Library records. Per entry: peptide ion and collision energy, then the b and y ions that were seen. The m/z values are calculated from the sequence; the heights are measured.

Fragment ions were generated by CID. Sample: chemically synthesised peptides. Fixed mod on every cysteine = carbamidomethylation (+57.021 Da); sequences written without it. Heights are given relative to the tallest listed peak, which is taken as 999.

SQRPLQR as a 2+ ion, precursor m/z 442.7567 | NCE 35
175.119	467	y_1
216.098	135	b_2
235.130	3	b_4++
257.161	45	y_4++
291.672	23	b_5++
303.178	71	y_2
335.211	115	y_5++
355.701	117	b_6++
372.199	463	b_3
399.241	125	y_6++
416.262	268	y_3
469.252	42	b_4
513.314	999	y_4
582.336	164	b_5
669.415	9	y_5
710.394	822	b_6

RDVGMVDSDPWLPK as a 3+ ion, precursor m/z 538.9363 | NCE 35
179.128	2	y_3++
186.106	8	b_3++
214.616	7	b_4++
244.166	562	y_2
272.135	20	b_2
272.168	20	y_4++
280.136	19	b_5++
320.694	267	y_5++
329.671	155	b_6++
357.250	81	y_3
371.204	36	b_3
378.208	41	y_6++
387.184	108	b_7++
421.724	140	y_7++
428.225	80	b_4
430.700	159	b_8++
479.237	346	y_8++
543.329	11	y_4
559.266	669	b_5
594.292	25	y_10++
622.803	19	y_11++
629.780	77	b_11++
640.382	637	y_5
658.334	326	b_6
672.337	132	y_12++
686.322	999	b_12++
729.850	12	y_13++
734.848	56	b_13++
755.409	169	y_6
773.361	91	b_7
842.441	154	y_7
860.393	21	b_8
957.468	219	y_8
975.420	63	b_9
1056.536	10	y_9
1072.473	1	b_10
1258.552	3	b_11

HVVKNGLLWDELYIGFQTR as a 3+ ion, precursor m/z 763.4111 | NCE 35
237.135	36	b_2
276.150	33	y_4++
276.167	33	y_2
304.661	1	y_5++
318.185	54	b_6++
336.203	63	b_3
361.203	7	y_6++
374.727	3	b_7++
404.225	75	y_3
431.269	37	b_8++
442.735	8	y_7++
464.298	8	b_4
499.277	8	y_8++
524.309	67	b_9++
551.294	279	y_4
578.341	15	b_5
581.822	251	b_10++
608.315	999	y_5
621.312	3	y_10++
635.362	27	b_6
646.343	169	b_11++
702.885	271	b_12++
714.351	41	y_11++
721.399	552	y_6
748.446	88	b_7
784.417	529	b_13++
827.435	114	y_13++
840.959	916	b_14++
861.531	109	b_8
869.470	312	b_15++
884.462	623	y_7
943.004	70	b_16++
977.015	26	y_16++
997.547	173	y_8
1007.033	170	b_17++
1026.549	374	y_17++
1047.610	42	b_9
1057.557	76	b_18++
1076.083	98	y_18++
1126.589	113	y_9
1162.637	27	b_10
1241.616	118	y_10
1291.679	8	b_11
1404.763	12	b_12
1427.695	43	y_11
1540.779	6	y_12
1567.827	8	b_13
1824.928	3	y_15